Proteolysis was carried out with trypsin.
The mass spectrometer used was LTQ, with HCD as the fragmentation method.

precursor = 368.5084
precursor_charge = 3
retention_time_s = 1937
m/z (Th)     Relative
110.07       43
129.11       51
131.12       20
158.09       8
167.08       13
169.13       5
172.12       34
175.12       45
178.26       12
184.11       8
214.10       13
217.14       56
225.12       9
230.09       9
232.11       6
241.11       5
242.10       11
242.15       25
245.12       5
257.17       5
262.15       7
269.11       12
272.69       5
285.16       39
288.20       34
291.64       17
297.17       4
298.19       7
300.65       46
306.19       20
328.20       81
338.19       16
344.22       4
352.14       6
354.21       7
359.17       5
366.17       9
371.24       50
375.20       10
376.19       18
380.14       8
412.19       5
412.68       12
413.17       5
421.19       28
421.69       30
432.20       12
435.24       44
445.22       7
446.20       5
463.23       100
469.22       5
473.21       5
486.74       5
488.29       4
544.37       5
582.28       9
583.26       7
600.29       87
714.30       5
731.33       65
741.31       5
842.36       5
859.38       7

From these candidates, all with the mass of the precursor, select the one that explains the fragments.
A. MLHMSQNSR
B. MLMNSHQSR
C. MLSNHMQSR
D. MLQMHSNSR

D
Count of matched b and y ions: 7 for A, 7 for B, 9 for C and 12 for D.

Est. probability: 0.99
Annotation: 110.07: imm H, 158.09: y1-NH3, 175.12: y1, 217.14: a2, 241.11: int(MH-CO), 242.15: int(LQ), 245.12: y2-NH3, 262.15: y2, 269.11: int(MH), 291.64: y5-H2O^2, 300.65: y5^2, 359.17: y3-NH3, 366.17: y6^2, 376.19: y3, 412.68: b7-H2O^2, 413.17: b7-NH3^2, 421.19: y7-H2O^2, 421.69: b7^2, 445.22: y4-H2O, 446.20: y4-NH3, 463.23: y4, 486.74: y8^2, 582.28: y5-H2O, 583.26: y5-NH3, 600.29: y5, 714.30: y6-NH3, 731.33: y6, 842.36: b7, 859.38: y7